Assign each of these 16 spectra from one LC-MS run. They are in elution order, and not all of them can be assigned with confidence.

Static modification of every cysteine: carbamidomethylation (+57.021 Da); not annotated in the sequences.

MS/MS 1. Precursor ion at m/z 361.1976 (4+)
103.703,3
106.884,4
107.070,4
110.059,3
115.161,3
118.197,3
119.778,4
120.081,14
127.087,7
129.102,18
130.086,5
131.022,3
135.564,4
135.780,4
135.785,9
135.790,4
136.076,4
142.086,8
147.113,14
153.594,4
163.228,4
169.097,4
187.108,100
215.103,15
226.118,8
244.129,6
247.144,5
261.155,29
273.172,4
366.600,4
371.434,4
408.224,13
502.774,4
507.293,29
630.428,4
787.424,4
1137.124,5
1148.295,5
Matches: {"EIIEHGIELFNK": "90%"}
Annotation: 147.113 -> y1, 261.155 -> y2, 408.224 -> y3, 129.102 -> y1-H2O, 130.086 -> y1-NH3, 244.129 -> y2-NH3, 120.081 -> immonium F

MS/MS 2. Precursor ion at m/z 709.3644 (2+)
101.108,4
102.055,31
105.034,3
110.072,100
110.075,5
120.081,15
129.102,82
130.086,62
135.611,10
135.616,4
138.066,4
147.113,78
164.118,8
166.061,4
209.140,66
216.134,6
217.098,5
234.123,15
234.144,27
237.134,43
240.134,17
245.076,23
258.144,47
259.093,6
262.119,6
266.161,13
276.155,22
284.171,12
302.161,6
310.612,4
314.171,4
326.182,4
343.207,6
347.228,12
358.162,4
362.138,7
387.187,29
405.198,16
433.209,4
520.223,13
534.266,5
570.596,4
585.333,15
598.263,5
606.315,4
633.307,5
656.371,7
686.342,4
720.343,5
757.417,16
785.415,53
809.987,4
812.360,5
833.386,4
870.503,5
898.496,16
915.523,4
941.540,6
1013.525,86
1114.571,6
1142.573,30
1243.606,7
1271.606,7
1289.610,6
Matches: {"VSRLEAELDEEK": "99%"}
Annotation: 147.113 -> y1, 276.155 -> y2, 405.198 -> y3, 520.223 -> y4, 633.307 -> y5, 833.386 -> y7, 343.207 -> b3, 585.333 -> b5, 656.371 -> b6, 785.415 -> b7, 898.496 -> b8, 1013.525 -> b9, 1142.573 -> b10, 1271.606 -> b11, 129.102 -> y1-H2O, 130.086 -> y1-NH3, 258.144 -> y2-H2O, 387.187 -> y3-H2O, 326.182 -> b3-NH3, 757.417 -> a7, 870.503 -> a8, 1114.571 -> a10, 1243.606 -> a11, 245.076 -> int(DE), 259.093 -> int(EE), 314.171 -> int(LEA), 358.162 -> int(ELD), 101.108 -> immonium K, 102.055 -> immonium E

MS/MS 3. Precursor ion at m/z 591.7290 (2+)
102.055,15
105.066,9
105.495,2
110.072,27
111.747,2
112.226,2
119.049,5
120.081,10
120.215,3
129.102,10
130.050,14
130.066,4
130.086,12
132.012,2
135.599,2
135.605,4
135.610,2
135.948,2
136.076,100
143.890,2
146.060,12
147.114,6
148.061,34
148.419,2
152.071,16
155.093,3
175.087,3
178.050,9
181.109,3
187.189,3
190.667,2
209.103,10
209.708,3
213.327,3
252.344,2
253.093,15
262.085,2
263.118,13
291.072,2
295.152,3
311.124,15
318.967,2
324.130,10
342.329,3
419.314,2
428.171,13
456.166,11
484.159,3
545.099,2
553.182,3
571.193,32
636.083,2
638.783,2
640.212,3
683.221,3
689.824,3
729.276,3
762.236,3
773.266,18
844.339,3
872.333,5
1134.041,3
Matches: {"TCQDVDECR": "60%"}
Annotation: 262.085 -> b2, 102.055 -> immonium E

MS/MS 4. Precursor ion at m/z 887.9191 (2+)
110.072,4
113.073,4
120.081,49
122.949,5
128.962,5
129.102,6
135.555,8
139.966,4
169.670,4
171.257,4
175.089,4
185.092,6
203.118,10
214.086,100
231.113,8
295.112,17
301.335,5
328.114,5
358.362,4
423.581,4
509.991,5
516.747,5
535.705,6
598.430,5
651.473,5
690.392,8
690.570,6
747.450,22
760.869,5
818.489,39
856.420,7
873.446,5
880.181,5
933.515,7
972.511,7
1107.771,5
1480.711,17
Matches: {"FM(ox)TEDTTDAPFRLSK": "90%"}
Annotation: 747.450 -> y6, 818.489 -> y7, 933.515 -> y8, 295.112 -> b2, 129.102 -> y1-H2O, 231.113 -> b2-CH4SO, 120.081 -> immonium F

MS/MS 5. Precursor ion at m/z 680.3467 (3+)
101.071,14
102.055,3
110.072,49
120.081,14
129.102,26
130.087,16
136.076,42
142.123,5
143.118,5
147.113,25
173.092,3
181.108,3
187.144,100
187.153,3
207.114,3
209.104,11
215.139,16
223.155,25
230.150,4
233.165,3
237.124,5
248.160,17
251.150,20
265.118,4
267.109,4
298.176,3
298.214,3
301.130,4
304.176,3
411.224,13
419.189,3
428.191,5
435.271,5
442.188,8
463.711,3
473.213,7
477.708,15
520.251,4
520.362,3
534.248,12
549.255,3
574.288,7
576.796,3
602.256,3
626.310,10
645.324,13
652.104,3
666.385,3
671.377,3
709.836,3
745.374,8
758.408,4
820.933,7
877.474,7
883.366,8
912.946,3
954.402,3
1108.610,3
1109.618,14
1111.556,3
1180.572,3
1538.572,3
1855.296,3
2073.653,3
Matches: {"TITAYHESGHAIIAYYTK": "99%"}
Annotation: 147.113 -> y1, 248.160 -> y2, 411.224 -> y3, 574.288 -> y4, 645.324 -> y5, 758.408 -> y6, 745.374 -> y13++, 912.946 -> y16++, 215.139 -> b2, 549.255 -> b10++, 129.102 -> y1-H2O, 130.087 -> y1-NH3, 230.150 -> y2-H2O, 298.176 -> b3-H2O, 187.144 -> a2, 173.092 -> int(TA), 181.108 -> int(HA-CO), 209.104 -> int(HA), 237.124 -> int(YT-CO), 265.118 -> int(YT), 267.109 -> int(HE), 298.214 -> int(AII), 301.130 -> int(YH), 435.271 -> int(HAII), 473.213 -> int(TAYH), 102.055 -> immonium E, 110.072 -> immonium H, 136.076 -> immonium Y

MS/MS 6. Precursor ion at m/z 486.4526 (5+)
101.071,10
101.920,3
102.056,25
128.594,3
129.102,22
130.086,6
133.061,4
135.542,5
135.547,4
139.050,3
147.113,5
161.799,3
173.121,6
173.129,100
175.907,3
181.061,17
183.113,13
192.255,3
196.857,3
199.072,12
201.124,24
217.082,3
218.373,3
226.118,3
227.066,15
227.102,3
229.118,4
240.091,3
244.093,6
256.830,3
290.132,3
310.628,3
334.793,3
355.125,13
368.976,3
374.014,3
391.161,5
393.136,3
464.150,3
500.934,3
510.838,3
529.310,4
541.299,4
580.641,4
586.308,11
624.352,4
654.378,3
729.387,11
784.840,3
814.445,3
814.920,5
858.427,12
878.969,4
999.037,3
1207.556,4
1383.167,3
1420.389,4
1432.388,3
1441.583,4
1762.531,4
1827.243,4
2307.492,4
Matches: {"SLEDQVETLRAAKEEAERPEK": "90%"}
Annotation: 147.113 -> y1, 529.310 -> y4, 729.387 -> y6, 858.427 -> y7, 814.445 -> y14++, 878.969 -> y15++, 201.124 -> b2, 586.308 -> b10++, 129.102 -> y1-H2O, 130.086 -> y1-NH3, 183.113 -> b2-H2O, 173.129 -> a2, 227.102 -> int(PE), 229.118 -> int(VE), 244.093 -> int(DQ), 101.071 -> immonium Q, 102.056 -> immonium E

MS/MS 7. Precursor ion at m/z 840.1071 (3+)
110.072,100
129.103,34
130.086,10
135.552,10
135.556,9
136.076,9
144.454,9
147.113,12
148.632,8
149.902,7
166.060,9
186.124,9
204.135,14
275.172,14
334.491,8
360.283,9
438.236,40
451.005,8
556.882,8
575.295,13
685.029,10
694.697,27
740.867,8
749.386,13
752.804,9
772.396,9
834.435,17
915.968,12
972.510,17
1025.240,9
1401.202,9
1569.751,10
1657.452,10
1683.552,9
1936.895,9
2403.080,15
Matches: {"FQRPRNLRDQADFSVLHYAGK": "90%"}
Annotation: 147.113 -> y1, 204.135 -> y2, 275.172 -> y3, 438.236 -> y4, 575.295 -> y5, 749.386 -> b12++, 915.968 -> b15++, 972.510 -> b16++, 129.103 -> y1-H2O, 130.086 -> y1-NH3, 186.124 -> y2-H2O, 740.867 -> b12-NH3++, 834.435 -> precursor-NH3+++, 110.072 -> immonium H, 136.076 -> immonium Y

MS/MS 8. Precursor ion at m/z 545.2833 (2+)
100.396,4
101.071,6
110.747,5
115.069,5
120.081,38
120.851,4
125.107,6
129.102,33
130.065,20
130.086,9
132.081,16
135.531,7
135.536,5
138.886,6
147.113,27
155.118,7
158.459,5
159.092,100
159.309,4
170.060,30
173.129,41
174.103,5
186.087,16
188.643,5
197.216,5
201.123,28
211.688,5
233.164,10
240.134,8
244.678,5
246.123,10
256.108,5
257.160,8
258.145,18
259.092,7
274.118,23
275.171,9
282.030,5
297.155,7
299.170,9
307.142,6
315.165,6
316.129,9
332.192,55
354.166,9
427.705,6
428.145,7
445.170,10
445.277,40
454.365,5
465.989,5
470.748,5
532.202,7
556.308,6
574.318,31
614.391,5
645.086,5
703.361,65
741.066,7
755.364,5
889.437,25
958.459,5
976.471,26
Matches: {"LSWEELGQK": "99%"}
Annotation: 147.113 -> y1, 275.171 -> y2, 332.192 -> y3, 445.277 -> y4, 574.318 -> y5, 703.361 -> y6, 889.437 -> y7, 976.471 -> y8, 201.123 -> b2, 129.102 -> y1-H2O, 130.086 -> y1-NH3, 257.160 -> y2-H2O, 258.145 -> y2-NH3, 315.165 -> y3-NH3, 556.308 -> y5-H2O, 958.459 -> y8-H2O, 173.129 -> a2, 186.087 -> int(GQ), 246.123 -> int(SW-CO), 256.108 -> int(SW-H2O), 259.092 -> int(EE), 274.118 -> int(SW), 299.170 -> int(LGQ), 316.129 -> int(WE), 445.170 -> int(WEE), 532.202 -> int(SWEE), 101.071 -> immonium Q, 159.092 -> immonium W

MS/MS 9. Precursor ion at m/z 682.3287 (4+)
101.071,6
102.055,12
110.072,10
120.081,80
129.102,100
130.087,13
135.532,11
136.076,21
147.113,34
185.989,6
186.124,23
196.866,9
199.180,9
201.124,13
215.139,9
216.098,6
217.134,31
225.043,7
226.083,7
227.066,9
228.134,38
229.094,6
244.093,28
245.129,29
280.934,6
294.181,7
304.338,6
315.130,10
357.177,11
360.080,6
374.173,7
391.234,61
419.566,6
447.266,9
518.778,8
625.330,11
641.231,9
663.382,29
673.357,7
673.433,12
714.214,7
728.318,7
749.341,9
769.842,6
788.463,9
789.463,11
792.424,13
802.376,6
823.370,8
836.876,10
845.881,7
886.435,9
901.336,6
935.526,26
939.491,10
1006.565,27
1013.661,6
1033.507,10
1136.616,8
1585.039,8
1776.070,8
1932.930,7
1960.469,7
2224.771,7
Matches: {"QDNNWGKEERQSAFPFESGKPFK": "90%"}
Annotation: 147.113 -> y1, 294.181 -> y2, 391.234 -> y3, 663.382 -> y6, 792.424 -> y7, 939.491 -> y8, 518.778 -> y9++, 244.093 -> b2, 845.881 -> b14++, 129.102 -> y1-H2O, 130.087 -> y1-NH3, 226.083 -> b2-H2O, 227.066 -> b2-NH3, 641.231 -> b5-NH3, 728.318 -> b12-NH3++, 836.876 -> b14-H2O++, 101.071 -> a1, 216.098 -> a2, 374.173 -> int(PFE), 102.055 -> immonium E, 120.081 -> immonium F

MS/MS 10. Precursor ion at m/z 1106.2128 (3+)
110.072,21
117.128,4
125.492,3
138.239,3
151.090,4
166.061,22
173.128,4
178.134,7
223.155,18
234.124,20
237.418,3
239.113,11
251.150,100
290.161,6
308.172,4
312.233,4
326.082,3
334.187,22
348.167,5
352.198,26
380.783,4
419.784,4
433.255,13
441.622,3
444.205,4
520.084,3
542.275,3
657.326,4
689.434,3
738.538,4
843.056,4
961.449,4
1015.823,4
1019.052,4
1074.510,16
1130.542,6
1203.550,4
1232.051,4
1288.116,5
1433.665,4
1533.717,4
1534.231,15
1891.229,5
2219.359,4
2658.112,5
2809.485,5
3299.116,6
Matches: {"LHTVYQSVELPETHQMLRQTCRDFAEK": "60%"}
Annotation: 1130.542 -> y18++, 1288.116 -> y21++, 1433.665 -> y23++, 1533.717 -> y25++, 251.150 -> b2, 352.198 -> b3, 334.187 -> b3-H2O, 433.255 -> b4-H2O, 223.155 -> a2, 239.113 -> int(HT), 444.205 -> int(QSVE), 110.072 -> immonium H

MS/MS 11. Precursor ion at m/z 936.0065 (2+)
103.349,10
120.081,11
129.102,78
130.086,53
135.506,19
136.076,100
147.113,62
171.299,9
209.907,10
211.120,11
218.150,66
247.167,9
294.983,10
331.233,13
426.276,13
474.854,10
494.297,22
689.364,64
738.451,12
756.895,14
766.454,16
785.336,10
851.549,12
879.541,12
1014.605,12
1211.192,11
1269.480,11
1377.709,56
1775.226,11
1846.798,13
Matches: {"ARKPLEALYGYDYLAK": "90%"}
Annotation: 147.113 -> y1, 218.150 -> y2, 331.233 -> y3, 494.297 -> y4, 766.454 -> b7, 879.541 -> b8, 1377.709 -> b12, 689.364 -> b12++, 129.102 -> y1-H2O, 130.086 -> y1-NH3, 211.120 -> b2-NH3, 851.549 -> a8, 136.076 -> immonium Y

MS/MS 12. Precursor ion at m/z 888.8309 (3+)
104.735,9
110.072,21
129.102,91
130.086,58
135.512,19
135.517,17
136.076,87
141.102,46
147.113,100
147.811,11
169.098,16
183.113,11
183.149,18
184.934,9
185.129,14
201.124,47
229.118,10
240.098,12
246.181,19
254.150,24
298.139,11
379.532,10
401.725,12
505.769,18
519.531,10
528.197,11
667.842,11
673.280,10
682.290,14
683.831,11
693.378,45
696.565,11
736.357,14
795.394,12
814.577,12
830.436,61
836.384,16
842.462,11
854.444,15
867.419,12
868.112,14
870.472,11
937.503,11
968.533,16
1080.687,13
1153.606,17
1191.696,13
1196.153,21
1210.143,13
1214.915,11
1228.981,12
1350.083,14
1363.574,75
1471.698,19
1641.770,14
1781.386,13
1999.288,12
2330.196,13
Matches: {"HRALSQHPTVNDDLPNRIIAGLVK": "90%"}
Annotation: 147.113 -> y1, 246.181 -> y2, 1080.687 -> y10, 693.378 -> b6, 830.436 -> b7, 1471.698 -> b13, 736.357 -> b13++, 1153.606 -> b21++, 1210.143 -> b22++, 129.102 -> y1-H2O, 130.086 -> y1-NH3, 505.769 -> b9-H2O++, 110.072 -> immonium H

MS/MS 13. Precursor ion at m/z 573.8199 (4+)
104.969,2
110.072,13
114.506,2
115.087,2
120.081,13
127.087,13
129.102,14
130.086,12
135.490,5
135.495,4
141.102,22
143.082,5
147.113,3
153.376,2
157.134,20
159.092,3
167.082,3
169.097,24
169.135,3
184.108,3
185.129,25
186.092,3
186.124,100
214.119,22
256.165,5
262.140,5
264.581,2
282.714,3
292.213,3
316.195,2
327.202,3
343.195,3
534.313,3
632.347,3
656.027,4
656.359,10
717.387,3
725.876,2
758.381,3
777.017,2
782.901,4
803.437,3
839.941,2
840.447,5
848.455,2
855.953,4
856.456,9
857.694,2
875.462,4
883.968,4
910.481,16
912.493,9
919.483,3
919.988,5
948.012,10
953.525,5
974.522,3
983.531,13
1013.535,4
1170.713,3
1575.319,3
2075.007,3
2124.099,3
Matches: {"NVIAALNSRTGEILWRHVDK": "90%"}
Annotation: 147.113 -> y1, 262.140 -> y2, 840.447 -> y6, 953.525 -> y7, 855.953 -> y14++, 912.493 -> y15++, 948.012 -> y16++, 632.347 -> y16+++, 983.531 -> y17++, 656.027 -> y17+++, 214.119 -> b2, 327.202 -> b3, 129.102 -> y1-H2O, 130.086 -> y1-NH3, 343.195 -> y3-H2O, 974.522 -> y17-H2O++, 186.124 -> a2, 115.087 -> int(AA-CO), 143.082 -> int(AA), 157.134 -> int(IA-CO), 185.129 -> int(IA), 256.165 -> int(IAA), 110.072 -> immonium H, 159.092 -> immonium W

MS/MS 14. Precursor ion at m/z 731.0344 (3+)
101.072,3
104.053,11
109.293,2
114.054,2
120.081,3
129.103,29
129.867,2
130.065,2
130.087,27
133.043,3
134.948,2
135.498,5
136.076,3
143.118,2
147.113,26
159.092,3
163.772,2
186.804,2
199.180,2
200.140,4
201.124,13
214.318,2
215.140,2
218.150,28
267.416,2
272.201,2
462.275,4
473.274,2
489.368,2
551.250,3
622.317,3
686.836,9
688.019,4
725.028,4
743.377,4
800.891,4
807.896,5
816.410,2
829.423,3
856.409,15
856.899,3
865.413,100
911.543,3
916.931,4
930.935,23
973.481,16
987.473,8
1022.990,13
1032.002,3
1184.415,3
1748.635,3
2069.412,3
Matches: {"ESRACLERIQELEDMLAK": "90%"}
Annotation: 147.113 -> y1, 218.150 -> y2, 462.275 -> y4, 688.019 -> y17+++, 622.317 -> b10++, 686.836 -> b11++, 743.377 -> b12++, 807.896 -> b13++, 865.413 -> b14++, 930.935 -> b15++, 987.473 -> b16++, 1022.990 -> b17++, 129.103 -> y1-H2O, 130.087 -> y1-NH3, 200.140 -> y2-H2O, 201.124 -> y2-NH3, 856.409 -> b14-H2O++, 856.899 -> b14-NH3++, 725.028 -> precursor-H2O+++, 101.072 -> immonium Q, 104.053 -> immonium M, 133.043 -> immonium C(cam)

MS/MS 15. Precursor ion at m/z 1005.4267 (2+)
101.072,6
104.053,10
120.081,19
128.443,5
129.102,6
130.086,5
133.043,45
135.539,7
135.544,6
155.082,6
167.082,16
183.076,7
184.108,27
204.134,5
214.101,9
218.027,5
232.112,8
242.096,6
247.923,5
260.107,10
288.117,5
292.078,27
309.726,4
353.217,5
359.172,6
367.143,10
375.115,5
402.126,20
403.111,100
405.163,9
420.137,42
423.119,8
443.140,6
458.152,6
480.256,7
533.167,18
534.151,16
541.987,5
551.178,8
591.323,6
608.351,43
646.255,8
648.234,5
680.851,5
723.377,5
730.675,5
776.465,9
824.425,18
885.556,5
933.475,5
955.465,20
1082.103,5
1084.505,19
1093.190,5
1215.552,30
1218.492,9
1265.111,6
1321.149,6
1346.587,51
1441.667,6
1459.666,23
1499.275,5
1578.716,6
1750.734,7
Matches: {"QMCMIMMEMTDFTRGK": "99%"}
Annotation: 204.134 -> y2, 608.351 -> y5, 723.377 -> y6, 824.425 -> y7, 955.465 -> y8, 1084.505 -> y9, 1215.552 -> y10, 1346.587 -> y11, 1459.666 -> y12, 1750.734 -> y14, 260.107 -> b2, 420.137 -> b3, 551.178 -> b4, 129.102 -> y1-H2O, 130.086 -> y1-NH3, 591.323 -> y5-NH3, 1441.667 -> y12-H2O, 242.096 -> b2-H2O, 402.126 -> b3-H2O, 403.111 -> b3-NH3, 533.167 -> b4-H2O, 534.151 -> b4-NH3, 646.255 -> b5-H2O, 101.072 -> a1, 232.112 -> a2, 292.078 -> int(MC), 405.163 -> int(CMI), 423.119 -> int(MCM), 104.053 -> immonium M, 120.081 -> immonium F, 133.043 -> immonium C(cam)

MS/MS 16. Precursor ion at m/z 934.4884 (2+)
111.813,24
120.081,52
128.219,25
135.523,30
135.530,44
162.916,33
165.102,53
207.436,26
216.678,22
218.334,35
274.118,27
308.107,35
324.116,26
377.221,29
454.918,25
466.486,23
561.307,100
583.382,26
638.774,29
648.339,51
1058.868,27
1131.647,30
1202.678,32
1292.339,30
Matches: {"FCGSTIAGLSLLSPSVMK": "90%"}
Annotation: 377.221 -> y3, 561.307 -> y5, 648.339 -> y6, 1131.647 -> y11, 1202.678 -> y12, 308.107 -> b2, 120.081 -> immonium F

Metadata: The sample analysed here came from Mus musculus. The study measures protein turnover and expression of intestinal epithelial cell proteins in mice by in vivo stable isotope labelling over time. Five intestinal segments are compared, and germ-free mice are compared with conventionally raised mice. Conditions of this sample: fraction: SAX fraction pH 3. Proteins were cut into peptides with trypsin. Fragmentation | HCD.